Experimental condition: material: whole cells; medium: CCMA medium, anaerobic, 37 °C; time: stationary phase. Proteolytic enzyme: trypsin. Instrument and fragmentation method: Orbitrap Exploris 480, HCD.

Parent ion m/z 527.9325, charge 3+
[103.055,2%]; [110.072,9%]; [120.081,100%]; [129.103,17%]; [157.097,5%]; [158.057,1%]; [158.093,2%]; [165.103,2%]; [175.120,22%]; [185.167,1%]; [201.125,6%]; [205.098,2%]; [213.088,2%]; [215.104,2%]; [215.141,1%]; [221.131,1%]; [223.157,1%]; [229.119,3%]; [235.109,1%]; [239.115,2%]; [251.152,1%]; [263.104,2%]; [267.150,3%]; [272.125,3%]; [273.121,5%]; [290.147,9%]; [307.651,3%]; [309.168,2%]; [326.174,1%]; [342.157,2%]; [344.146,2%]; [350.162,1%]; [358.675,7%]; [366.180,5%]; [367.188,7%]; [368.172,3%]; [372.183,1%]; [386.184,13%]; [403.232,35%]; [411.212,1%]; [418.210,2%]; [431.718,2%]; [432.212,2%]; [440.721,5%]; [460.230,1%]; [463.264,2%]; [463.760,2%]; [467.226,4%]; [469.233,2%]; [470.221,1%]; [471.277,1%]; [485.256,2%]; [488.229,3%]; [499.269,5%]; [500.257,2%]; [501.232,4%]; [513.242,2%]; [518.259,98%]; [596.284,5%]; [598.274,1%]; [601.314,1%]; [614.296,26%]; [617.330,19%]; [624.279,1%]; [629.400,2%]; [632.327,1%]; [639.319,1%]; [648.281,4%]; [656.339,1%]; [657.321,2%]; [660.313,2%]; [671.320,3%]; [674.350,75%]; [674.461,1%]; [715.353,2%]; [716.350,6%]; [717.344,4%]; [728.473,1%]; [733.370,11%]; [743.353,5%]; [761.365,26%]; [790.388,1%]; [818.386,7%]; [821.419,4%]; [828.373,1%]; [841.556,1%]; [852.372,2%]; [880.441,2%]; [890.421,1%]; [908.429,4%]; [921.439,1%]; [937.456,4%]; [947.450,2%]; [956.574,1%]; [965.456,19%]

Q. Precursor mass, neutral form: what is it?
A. Neutral mass = 3 × (m/z − 1.00728) = 1580.776 Da.

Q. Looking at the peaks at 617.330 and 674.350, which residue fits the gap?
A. Here the gap is 57.020, a match for glycine (G) with its residue mass of 57.021.

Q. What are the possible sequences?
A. FTHIDFFGVDLDR - secure, 99%

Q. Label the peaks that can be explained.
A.
Imm-H	110.072
Imm-F	120.081
internal GV-CO	129.103
internal GV	157.097
y1-NH3	158.093
y1	175.120
internal ID-CO	201.125
internal FG	205.098
internal VD	215.104
a2	221.131
internal HI-CO	223.157
internal ID	229.119
internal DF-CO	235.109
internal TH	239.115
internal HI	251.152
internal DF	263.104
internal GVD	272.125
y2-NH3	273.121
y2	290.147
b5++	307.651
y5++	309.168
internal DLD	344.146
internal HID	366.180
b3-H2O	368.172
b6-H2O++	372.183
b3	386.184
y3	403.232
y7++	411.212
internal THID	467.226
b4	499.269
y4-NH3	501.232
y4	518.259
b5-H2O	596.284
b5	614.296
y5	617.330
y6-H2O	656.339
y6-NH3	657.321
y6	674.350
a6	733.370
b6-H2O	743.353
b6	761.365
y7	821.419
a7	880.441
b7-H2O	890.421
b7	908.429
a8	937.456
b8-H2O	947.450
b8	965.456